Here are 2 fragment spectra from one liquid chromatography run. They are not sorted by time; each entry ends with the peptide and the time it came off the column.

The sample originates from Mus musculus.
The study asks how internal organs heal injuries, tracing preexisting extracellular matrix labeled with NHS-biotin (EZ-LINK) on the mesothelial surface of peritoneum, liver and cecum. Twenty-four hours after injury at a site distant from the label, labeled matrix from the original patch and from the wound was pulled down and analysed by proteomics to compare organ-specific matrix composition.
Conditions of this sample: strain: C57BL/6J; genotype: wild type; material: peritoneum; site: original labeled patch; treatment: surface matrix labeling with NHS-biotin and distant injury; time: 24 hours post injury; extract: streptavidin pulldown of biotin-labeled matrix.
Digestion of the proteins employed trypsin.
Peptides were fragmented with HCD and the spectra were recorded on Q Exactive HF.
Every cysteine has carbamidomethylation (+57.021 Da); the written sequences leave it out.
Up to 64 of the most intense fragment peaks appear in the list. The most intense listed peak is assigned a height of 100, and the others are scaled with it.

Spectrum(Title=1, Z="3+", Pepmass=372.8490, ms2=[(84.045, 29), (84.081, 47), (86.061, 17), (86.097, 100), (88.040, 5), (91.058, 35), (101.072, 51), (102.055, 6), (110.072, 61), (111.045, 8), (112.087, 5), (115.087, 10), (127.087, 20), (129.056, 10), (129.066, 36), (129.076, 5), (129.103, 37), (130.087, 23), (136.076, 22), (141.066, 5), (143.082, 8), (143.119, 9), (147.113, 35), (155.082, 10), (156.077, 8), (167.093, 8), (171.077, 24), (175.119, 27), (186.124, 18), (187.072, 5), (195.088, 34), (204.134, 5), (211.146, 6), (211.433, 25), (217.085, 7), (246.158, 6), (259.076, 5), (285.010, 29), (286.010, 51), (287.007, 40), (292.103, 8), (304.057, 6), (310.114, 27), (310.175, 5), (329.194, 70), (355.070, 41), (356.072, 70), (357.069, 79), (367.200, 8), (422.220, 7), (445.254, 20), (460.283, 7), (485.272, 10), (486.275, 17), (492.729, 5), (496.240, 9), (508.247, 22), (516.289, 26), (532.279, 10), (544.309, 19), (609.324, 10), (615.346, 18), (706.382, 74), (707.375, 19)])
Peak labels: 147.113 y1 +K; 310.175 y2 +Y; 367.200 y3 +G; 496.240 y4 +E; 609.324 y5 +L; 706.382 y6 +P; 422.220 y7^2 +H; 508.247 y9^2 +DG; 217.085 b2 +TD; 129.103 y1-H2O; 130.087 y1-NH3; 310.114 internal-DGH; 84.045 immonium E-H2O; 84.081 immonium K-NH3; 86.097 immonium L/I; 88.040 immonium D; 102.055 immonium E; 110.072 immonium H; 136.076 immonium Y
What it could be: {"TDGHPLEGYK": "99%"}
Eluted at 26.6 min

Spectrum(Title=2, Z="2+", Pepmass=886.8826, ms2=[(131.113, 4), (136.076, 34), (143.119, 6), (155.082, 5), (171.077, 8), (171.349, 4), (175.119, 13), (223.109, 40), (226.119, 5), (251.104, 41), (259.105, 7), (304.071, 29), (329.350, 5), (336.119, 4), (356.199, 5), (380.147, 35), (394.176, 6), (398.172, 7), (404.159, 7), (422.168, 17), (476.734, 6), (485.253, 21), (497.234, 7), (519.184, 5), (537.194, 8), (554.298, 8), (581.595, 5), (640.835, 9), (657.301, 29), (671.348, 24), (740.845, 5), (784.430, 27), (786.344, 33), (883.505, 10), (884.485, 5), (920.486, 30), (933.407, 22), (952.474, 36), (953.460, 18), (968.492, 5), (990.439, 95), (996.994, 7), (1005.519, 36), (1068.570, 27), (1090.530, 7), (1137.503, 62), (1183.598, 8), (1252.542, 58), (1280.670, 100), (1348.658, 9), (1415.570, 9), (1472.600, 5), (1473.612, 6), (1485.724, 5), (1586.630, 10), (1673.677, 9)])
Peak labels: 175.119 y1 +R; 485.253 y3 +FY; 657.301 y5 +GD; 786.344 y6 +E; 933.407 y7 +F; 990.439 y8 +G; 1137.503 y9 +F; 1252.542 y10 +D; 1415.570 y11 +Y; 1472.600 y12 +G; 1586.630 y14 +GG; 1673.677 y15 +S; 226.119 b3-H2O; 259.105 internal-SGGG; 336.119 internal-GYD; 136.076 immonium Y; 1473.612 y12 M+1
What it could be: {"VSGGGYDFGFEGDFYR": "99%"}
Eluted at 88.3 min